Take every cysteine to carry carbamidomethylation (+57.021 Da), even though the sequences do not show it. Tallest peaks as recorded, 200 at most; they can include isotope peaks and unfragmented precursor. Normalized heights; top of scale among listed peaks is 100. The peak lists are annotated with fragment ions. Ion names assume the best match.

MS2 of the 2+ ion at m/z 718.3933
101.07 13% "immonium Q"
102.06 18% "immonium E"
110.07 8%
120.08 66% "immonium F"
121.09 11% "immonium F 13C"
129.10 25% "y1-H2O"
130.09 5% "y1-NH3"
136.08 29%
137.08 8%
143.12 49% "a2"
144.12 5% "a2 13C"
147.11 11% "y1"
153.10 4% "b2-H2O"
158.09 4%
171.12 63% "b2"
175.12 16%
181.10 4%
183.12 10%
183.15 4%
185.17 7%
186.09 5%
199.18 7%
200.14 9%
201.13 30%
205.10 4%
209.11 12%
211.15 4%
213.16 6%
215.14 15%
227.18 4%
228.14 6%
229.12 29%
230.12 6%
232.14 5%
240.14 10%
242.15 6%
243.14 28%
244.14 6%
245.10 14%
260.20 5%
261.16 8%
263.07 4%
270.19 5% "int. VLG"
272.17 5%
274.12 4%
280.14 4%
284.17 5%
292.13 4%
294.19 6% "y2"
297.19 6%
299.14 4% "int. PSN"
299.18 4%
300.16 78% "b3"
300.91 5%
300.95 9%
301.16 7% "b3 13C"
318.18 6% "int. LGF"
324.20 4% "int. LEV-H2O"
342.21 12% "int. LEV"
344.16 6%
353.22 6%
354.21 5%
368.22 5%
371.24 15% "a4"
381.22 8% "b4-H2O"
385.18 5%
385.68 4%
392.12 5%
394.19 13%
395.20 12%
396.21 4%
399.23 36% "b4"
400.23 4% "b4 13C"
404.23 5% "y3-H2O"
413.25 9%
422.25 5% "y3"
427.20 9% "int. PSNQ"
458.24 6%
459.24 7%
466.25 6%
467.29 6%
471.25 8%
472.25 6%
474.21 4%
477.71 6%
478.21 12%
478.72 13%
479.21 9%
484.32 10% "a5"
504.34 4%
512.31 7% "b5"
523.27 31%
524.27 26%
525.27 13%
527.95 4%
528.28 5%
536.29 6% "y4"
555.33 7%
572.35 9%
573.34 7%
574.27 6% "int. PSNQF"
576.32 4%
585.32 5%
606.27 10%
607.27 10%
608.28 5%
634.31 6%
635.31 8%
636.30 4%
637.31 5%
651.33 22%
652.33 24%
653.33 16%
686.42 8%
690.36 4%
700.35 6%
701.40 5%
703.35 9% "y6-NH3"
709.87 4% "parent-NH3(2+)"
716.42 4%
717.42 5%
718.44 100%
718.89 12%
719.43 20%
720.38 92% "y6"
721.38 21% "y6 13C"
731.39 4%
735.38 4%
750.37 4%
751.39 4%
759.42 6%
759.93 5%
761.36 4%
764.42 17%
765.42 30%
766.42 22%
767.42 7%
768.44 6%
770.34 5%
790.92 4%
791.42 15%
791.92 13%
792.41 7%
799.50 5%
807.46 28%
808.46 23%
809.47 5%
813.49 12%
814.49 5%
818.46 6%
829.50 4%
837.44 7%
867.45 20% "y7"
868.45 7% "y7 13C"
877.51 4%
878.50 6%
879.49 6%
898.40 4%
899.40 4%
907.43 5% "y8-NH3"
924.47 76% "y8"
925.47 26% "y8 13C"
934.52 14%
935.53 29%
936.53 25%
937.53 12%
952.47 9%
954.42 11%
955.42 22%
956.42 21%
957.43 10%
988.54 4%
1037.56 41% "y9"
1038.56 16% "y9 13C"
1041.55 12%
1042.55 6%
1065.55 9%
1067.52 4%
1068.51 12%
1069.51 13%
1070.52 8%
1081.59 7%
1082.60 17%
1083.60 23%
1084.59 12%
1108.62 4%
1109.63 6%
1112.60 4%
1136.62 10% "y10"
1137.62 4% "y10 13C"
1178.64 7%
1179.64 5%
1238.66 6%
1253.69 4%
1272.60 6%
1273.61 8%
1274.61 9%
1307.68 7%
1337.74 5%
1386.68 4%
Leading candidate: GLEVLGFPSNQFK 99%
Elemental formula: C67H102N16O19; Monoisotopic mass: 1434.7507 Da; Precursor mass error: +14.8 ppm; Bond coverage: 10 of 12; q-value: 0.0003; Order not fixed by the main ion series: G1-L2, P8-S9

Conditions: Peptides were generated by digestion with trypsin. Data were collected with HCD fragmentation on Q Exactive HF-X.